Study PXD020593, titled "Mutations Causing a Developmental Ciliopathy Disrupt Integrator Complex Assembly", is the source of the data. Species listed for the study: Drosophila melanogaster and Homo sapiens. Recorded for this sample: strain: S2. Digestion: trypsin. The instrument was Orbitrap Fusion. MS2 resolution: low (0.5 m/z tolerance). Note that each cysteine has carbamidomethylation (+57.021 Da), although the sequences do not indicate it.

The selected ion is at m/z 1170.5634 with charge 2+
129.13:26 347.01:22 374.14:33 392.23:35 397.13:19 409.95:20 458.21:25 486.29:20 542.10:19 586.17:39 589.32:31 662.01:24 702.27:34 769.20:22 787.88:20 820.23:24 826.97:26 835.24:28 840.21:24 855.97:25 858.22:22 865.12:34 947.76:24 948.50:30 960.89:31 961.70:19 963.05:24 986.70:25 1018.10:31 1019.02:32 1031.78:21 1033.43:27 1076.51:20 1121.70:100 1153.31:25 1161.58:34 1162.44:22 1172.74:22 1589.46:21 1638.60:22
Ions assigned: y3 +CGR = 392.23, y8 = 986.70, y14 = 1638.60, y14^2+ = 820.23, b6 = 702.27, y3-H2O = 374.14, parent-H2O^2+ = 1161.58
Ranking:
1. KELFIAPEGMHTGQFVYCGR | tentative, 60%
2. something else | tentative, 40%
Neutral mass: 2339.112 Da